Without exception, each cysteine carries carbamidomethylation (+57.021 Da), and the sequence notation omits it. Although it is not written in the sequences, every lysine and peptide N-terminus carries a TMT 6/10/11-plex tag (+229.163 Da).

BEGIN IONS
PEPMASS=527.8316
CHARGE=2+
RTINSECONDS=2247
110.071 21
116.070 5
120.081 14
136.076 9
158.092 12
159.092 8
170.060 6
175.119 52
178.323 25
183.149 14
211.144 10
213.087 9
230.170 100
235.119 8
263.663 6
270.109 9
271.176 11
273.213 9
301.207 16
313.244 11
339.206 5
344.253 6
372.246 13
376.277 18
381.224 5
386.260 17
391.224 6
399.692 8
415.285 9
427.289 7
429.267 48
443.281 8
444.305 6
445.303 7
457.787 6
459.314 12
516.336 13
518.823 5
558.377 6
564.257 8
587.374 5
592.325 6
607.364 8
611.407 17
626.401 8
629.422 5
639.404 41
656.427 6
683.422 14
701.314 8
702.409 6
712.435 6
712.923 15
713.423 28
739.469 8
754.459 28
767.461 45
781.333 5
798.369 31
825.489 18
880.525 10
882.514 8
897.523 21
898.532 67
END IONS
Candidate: AAGPLQLR, 0.99
Elemental formula: C44[13C]4H84N13[15N]O12
Precursor error: -1.1 ppm
Matched intensity: 45%
Source protein: Proteasome subunit beta type-1 (PSMB1, P20618)
Species: Homo sapiens
Observed mass: 1053.649 Da
Order not fixed by the main ion series: P4-L5
Peak identities:
- cleaved tag, 230.170
- y1+, 175.119
- b3+, 429.267
- b6+, 767.461
- b5+, 639.404
- y7+, 754.459
- a5+, 611.407
- b1+, 301.207
- y6+, 683.422
- b2+, 372.246
- y1-NH3+, 158.092
- y2-NH3+, 271.176
- a1+, 273.213
- a6+, 739.469
- y5+, 626.401
- a2+, 344.253
- int. PLQ, 339.206
- p-H2O++, 518.823

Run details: Organism: Homo sapiens. Experimental condition: material: cultured cells. Digestion protease: trypsin. Data were collected with HCD fragmentation on Orbitrap Fusion Lumos.